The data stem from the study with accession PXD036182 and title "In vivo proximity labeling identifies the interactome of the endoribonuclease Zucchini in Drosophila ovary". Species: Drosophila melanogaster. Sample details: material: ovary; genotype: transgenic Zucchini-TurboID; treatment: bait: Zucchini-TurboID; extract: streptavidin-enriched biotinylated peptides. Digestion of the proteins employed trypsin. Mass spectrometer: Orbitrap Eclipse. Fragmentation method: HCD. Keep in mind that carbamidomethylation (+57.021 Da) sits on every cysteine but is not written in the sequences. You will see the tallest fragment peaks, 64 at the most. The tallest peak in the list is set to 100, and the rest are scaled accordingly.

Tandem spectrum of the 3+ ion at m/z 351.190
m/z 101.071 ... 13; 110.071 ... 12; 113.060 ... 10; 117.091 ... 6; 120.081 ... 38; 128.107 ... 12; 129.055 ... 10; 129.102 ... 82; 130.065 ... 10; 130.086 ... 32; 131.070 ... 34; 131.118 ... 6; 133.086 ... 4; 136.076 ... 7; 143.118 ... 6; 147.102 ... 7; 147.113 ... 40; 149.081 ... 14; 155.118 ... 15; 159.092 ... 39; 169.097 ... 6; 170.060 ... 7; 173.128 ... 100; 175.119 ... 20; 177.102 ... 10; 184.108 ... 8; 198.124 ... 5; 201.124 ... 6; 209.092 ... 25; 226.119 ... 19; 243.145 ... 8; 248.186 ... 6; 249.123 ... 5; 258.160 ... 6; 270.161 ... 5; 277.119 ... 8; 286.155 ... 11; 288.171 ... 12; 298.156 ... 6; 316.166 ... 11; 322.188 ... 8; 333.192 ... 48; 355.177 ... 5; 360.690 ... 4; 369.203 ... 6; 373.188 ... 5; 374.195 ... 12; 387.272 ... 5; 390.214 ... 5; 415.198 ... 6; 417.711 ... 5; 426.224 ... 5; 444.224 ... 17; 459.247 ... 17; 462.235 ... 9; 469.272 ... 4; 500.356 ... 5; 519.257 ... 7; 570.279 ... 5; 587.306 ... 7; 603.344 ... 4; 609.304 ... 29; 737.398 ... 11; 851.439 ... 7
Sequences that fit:
1. TVNKFEWK: very high, 99%
Modifications: none
Explained intensity: 57%
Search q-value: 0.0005
Source protein: DNA-binding protein modulo (mod, P13469)
Protein positions: 402-409
Protein's organism: Drosophila melanogaster
Neutral mass: 1050.548 Da
Order taken from the database: T1-V2
Peak annotations:
120.081  Imm-F
129.102  y1-H2O
130.086  y1-NH3
147.113  y1
159.092  Imm-W
173.128  a2
201.124  b2
243.145  int. NK
249.123  int. FE-CO
277.119  int. FE
316.166  y2-NH3
333.192  y2
360.690  y5-NH3++
369.203  y5++
390.214  int. NKF
417.711  y6-NH3++
426.224  y6++
444.224  y3-H2O
462.235  y3
519.257  int. NKFE
609.304  y4
737.398  y5
851.439  y6